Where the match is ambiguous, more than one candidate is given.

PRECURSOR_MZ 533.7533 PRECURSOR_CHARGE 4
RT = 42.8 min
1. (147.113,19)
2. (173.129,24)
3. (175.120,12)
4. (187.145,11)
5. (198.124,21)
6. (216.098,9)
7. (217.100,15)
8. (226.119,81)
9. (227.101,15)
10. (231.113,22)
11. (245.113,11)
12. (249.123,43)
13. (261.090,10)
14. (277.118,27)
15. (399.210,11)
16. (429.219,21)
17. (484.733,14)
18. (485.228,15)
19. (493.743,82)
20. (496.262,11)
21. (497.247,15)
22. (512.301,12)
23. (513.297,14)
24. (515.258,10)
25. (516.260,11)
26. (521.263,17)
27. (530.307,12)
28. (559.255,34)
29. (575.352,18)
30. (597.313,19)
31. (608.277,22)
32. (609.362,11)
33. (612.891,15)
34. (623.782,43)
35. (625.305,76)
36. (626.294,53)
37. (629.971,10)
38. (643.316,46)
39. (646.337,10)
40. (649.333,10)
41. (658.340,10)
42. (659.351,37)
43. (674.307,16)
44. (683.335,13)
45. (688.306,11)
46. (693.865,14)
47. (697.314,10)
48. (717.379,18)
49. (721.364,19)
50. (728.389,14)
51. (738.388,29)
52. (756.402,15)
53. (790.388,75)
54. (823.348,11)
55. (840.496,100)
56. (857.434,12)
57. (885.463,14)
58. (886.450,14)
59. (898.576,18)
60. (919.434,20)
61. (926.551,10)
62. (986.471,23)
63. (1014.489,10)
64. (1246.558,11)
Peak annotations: y2-18 = 227.101, y2 = 245.113, y5-18(2+) = 249.123, b7(2+) = 429.219, b8-18(2+) = 484.733, b8-17(2+) = 485.228, b8(2+) = 493.743, b4-17 = 496.262, y5-18 = 497.247, b4 = 513.297, y5 = 515.258, b9(2+) = 559.255, y6-18 = 608.277, b10(2+) = 623.782, y6 = 626.294, b16(3+) = 629.971, b11-18(2+) = 688.306, b11(2+) = 697.314, y7-18 = 721.364, b6 = 728.389, b7 = 857.434, y8 = 886.450, b8 = 986.471, b10 = 1246.558
Leading candidate: RKPMSQEEMEFIQ(-17.03)RGGPE
Probability correct: 40%
Other candidates: none

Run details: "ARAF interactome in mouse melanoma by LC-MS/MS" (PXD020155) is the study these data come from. Taxonomy: Mus musculus. Experimental condition: strain: NRAS-mutated mouse melanoma cells; material: cultured melanoma cells; medium: HAM F-12 with 10% fetal bovine serum; extract: anti-ARAF immunoprecipitation, on-bead tryptic digest. The digestion used trypsin. Recorded with HCD fragmentation (instrument: Q Exactive HF-X).